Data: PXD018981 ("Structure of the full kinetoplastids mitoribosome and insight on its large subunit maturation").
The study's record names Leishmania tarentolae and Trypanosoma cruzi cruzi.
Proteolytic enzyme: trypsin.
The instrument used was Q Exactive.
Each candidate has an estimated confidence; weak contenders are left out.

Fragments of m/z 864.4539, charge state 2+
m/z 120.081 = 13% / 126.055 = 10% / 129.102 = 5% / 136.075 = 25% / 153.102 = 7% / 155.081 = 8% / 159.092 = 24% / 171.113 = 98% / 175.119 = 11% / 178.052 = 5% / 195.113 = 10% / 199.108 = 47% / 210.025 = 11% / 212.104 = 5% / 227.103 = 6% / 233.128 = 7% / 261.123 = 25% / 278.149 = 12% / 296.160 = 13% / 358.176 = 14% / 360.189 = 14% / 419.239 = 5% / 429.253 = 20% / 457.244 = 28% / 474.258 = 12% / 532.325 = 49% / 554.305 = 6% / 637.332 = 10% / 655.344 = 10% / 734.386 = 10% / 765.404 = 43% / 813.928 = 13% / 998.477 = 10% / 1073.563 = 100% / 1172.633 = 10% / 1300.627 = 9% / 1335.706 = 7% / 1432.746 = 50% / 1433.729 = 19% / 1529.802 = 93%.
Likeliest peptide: TPPPYVPLESDLPFR - 99%
Modified residues: none; Calculated mass: 1726.8930 Da; Error: +0.1 ppm; Intensity explained: 82%; Taxon: Leishmania tarentolae; Measured neutral mass: 1726.893 Da; Residues whose order the peaks leave open: P7-E9, S10-D11, P13-F14
Peak assignments: 120.081 imm(F); 136.075 imm(Y); 171.113 a2; 175.119 y1; 195.113 int(PP); 199.108 b2; 233.128 int(PY-CO); 261.123 int(PY); 278.149 b3-H2O; 296.160 b3; 358.176 int(PPY); 360.189 int(PYV); 419.239 y3; 457.244 int(PPYV); 532.325 y4; 637.332 b6-H2O; 655.344 b6; 734.386 y6; 765.404 y13^2+; 813.928 y14^2+; 1073.563 y9; 1172.633 y10; 1335.706 y11; 1432.746 y12; 1529.802 y13